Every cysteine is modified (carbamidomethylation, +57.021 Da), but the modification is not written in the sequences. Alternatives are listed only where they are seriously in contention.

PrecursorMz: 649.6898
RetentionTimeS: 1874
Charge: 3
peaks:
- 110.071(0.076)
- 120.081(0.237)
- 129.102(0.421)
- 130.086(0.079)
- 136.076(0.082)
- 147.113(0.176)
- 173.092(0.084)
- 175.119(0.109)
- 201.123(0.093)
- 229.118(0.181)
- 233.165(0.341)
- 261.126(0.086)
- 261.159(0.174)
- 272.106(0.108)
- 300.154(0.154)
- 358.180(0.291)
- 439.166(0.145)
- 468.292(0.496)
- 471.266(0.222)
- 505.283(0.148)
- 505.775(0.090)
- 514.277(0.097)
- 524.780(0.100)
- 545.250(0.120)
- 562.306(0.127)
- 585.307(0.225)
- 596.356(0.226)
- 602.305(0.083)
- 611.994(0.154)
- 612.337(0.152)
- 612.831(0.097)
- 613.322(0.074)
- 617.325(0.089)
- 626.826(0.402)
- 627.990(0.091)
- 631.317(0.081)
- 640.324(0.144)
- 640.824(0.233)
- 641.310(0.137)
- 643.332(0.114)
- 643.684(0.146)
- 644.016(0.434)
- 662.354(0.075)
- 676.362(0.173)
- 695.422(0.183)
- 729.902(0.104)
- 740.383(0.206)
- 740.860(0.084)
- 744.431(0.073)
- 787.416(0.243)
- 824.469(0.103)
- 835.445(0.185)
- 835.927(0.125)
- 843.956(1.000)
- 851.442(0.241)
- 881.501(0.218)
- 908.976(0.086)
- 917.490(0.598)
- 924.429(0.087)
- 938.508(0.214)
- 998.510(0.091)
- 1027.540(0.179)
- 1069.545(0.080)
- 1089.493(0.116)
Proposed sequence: IFLDRVHQNEVQPPVR (0.99)
Molecular formula: C87H139N27O24
Theoretical neutral mass: 1946.0486 Da
Error: -0.5 ppm
Intensity explained: 61%
Residues whose order the peaks leave open: R5-H7, P13-V15
Peak assignments:
110.071 H immonium
120.081 F immonium
175.119 y1
201.123 int. LD-CO
229.118 int. LD
233.165 a2
261.159 b2
468.292 y4
471.266 b4-H2O
505.283 b8++
524.780 y9-H2O++
562.306 b9++
596.356 y5
611.994 y15+++
626.826 b10++
643.332 y11-NH3++
643.684 prec-H2O+++
644.016 prec-NH3+++
676.362 b11++
695.422 y6
729.902 y12++
740.383 b12++
787.416 y13++
824.469 y7
835.445 y14-NH3++
843.956 y14++
881.501 b7
908.976 y15-NH3++
917.490 y15++
938.508 y8

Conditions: Recorded for this sample: run type: standard. Fragmented using HCD. No biological sample was used; the peptides were synthesised.